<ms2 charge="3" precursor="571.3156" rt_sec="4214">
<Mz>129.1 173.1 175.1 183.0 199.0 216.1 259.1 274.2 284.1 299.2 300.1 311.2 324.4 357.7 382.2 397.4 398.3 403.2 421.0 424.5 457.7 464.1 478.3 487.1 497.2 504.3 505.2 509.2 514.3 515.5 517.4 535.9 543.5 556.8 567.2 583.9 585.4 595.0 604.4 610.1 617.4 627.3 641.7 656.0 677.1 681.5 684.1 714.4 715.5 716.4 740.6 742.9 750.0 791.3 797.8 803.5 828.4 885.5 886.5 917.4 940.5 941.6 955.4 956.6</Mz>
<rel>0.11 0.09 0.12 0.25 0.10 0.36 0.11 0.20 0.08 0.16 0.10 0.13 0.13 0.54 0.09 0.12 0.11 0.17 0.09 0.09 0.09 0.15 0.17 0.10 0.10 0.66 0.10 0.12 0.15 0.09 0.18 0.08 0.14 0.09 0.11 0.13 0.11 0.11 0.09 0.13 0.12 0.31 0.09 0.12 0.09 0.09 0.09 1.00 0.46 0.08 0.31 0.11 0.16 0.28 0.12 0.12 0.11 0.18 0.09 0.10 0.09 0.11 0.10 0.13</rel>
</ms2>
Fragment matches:
- y1, 175.1
- b2-NH3, 199.0
- b2, 216.1
- y2, 274.2
- b3-H2O, 311.2
- y6++, 357.7
- y3, 403.2
- b5-NH3, 497.2
- y4, 504.3
- y4 isotope, 505.2
- b5, 514.3
- y10++, 543.5
- y5, 617.4
- b6, 627.3
- y6, 714.4
- y6 isotope, 715.5
- b7, 740.6
- y7, 828.4
- y8, 885.5
- y8 isotope, 886.5
Leading candidate: SQLNALLSGNPITEVR, near certain
Calculated mass: 1710.9264 Da
Error: -0.9 ppm
Matched intensity: 51%
Backbone bonds with an ion: 12 of 15
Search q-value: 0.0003
Observed mass: 1710.925 Da

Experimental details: The protease used was trypsin. Run on Orbitrap Fusion, fragmented with HCD. Low-resolution MS/MS; allow 0.5 m/z on fragment masses.